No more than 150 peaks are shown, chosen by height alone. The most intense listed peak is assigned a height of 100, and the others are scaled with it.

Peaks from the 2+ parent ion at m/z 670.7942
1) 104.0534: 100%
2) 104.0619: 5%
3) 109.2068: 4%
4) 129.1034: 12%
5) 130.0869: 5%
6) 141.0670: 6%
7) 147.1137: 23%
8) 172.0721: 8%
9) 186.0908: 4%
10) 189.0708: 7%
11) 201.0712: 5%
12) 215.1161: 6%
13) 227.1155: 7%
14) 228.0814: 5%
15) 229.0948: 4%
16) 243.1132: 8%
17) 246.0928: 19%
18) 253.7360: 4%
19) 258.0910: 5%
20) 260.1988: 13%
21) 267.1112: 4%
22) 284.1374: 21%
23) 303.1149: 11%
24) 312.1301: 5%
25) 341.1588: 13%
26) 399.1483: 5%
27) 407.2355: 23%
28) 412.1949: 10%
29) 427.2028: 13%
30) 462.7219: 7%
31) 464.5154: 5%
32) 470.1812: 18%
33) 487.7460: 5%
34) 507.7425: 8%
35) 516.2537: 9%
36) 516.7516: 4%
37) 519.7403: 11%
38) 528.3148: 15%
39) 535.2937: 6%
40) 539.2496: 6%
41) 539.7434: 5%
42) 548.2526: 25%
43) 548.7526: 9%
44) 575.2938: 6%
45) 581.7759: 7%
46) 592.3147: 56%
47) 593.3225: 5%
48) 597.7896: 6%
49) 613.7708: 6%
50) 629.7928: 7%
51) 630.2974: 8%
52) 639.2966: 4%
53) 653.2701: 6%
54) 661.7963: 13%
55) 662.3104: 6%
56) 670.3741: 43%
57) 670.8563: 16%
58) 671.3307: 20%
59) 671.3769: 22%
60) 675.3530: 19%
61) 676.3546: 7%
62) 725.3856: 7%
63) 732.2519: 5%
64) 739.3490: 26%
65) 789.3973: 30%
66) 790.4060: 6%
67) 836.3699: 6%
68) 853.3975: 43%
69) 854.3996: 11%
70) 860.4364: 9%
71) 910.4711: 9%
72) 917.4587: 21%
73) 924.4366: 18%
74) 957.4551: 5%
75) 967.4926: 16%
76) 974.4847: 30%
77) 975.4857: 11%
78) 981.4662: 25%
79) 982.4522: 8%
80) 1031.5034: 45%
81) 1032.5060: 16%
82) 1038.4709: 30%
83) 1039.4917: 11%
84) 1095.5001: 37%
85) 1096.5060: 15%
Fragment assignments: 147.11: y1 +K, 260.20: y2 +L, 407.24: y3 +M(ox), 535.29: y4 +Q, 592.31: y5 +G, 739.35: y6 +M(ox), 853.40: y7 +N, 427.20: y7²⁺, 924.44: y8 +A, 462.72: y8²⁺, 981.47: y9 +G, 1038.47: y10 +G, 519.74: y10²⁺, 1095.50: y11 +G, 548.25: y11²⁺, 613.77: y12²⁺ +M, 246.09: b3 +GGM, 303.11: b4 +G, 129.10: y1-H2O, 130.09: y1-NH3, 528.31: y5-CH4SO, 575.29: y5-NH3, 675.35: y6-CH4SO, 789.40: y7-CH4SO, 836.37: y7-NH3, 860.44: y8-CH4SO, 917.46: y9-CH4SO, 974.48: y10-CH4SO, 487.75: y10-CH4SO²⁺, 1031.50: y11-CH4SO, 516.25: y11-CH4SO²⁺, 539.74: y11-NH3²⁺, 581.78: y12-CH4SO²⁺, 228.08: b3-H2O, 399.15: b6-H2O, 470.18: b7-H2O, 732.25: b9-NH3, 661.80: precursor-H2O²⁺, 172.07: internal GGG, 186.09: internal AN, 189.07: internal GM, 104.05: M immonium, 516.75: y11-CH4SO²⁺ M+1, 548.75: y11²⁺ M+1, 593.32: y5 M+1, 676.35: y6-CH4SO M+1, 790.41: y7-CH4SO M+1, 854.40: y7 M+1, 975.49: y10-CH4SO M+1, 1032.51: y11-CH4SO M+1, 1096.51: y11 M+1
Plausible peptides:
  GGMGGGANM(ox)GQM(ox)LK, probability 0.99
Elemental formula: C51H89N17O19S3; Monoisotopic mass: 1339.5683 Da; Precursor mass error: +4.2 ppm; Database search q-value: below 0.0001; Organism: Acididesulfobacillus acetoxydans; Observed mass: 1339.574 Da; Residues the ladder does not order: none

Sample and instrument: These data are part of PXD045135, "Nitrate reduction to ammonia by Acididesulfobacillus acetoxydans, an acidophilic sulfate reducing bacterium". Sample source (organism): Acididesulfobacillus acetoxydans. Conditions of this sample: strain: DSM 29876; material: cells; medium: anoxic basal medium with glycerol and yeast extract; time: mid-exponential phase; treatment: nitrate as electron acceptor (20 mM nitrate). The digestion used trypsin. How were the spectra acquired? On Orbitrap Exploris 480, using HCD.